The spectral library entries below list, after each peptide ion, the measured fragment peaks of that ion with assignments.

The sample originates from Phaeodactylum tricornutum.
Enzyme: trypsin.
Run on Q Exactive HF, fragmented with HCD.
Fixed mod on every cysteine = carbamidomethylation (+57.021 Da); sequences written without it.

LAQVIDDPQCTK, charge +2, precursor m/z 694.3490
101.072	445	immonium Q
120.081	363	?
129.102	163	y1-H2O
136.076	89	?
157.133	81	a2
159.114	112	?
173.128	98	?
175.119	101	?
177.565	78	?
185.129	133	b2
187.108	428	?
200.103	97	?
200.139	135	?
210.476	118	?
228.134	94	?
261.948	85	?
280.134	98	?
302.194	178	?
313.185	359	b3
402.232	122	?
408.189	129	y3
567.555	139	?
605.793	83	?
626.952	158	?
632.570	79	?
633.304	999	y5
863.351	126	y7
976.433	162	y8
P(correct): 0.99

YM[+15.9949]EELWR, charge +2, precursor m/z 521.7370
102.056	41	immonium E
110.072	32	?
114.782	27	?
119.049	50	?
120.081	254	?
129.103	228	?
130.086	38	?
131.081	28	?
136.076	999	immonium Y
147.044	40	?
147.113	117	?
158.093	35	y1-NH3
159.076	149	?
159.090	65	immonium W
167.055	56	?
169.052	26	?
169.133	31	?
175.119	355	y1
199.181	60	?
200.139	29	?
201.160	39	?
202.106	29	?
209.814	108	?
219.113	63	?
228.137	28	?
230.081	417	?
244.165	98	?
247.107	182	b2-CH4SO
255.207	28	?
259.142	35	?
265.037	27	?
268.169	32	?
276.167	121	?
282.182	29	?
286.180	270	?
299.063	188	?
301.061	136	?
302.197	122	?
303.207	614	?
307.116	27	?
308.562	26	?
311.105	40	b2
344.174	55	y2-NH3
361.197	49	y2
386.244	41	?
397.210	66	?
408.707	34	?
474.282	128	y3
507.987	31	?
510.290	28	?
568.270	161	?
603.324	162	y4
651.308	369	?
714.354	44	y5-H2O
715.311	47	?
732.367	252	y5
742.354	34	?
814.434	36	?
815.403	148	y6-CH4SO
879.387	37	?
P(correct): 0.99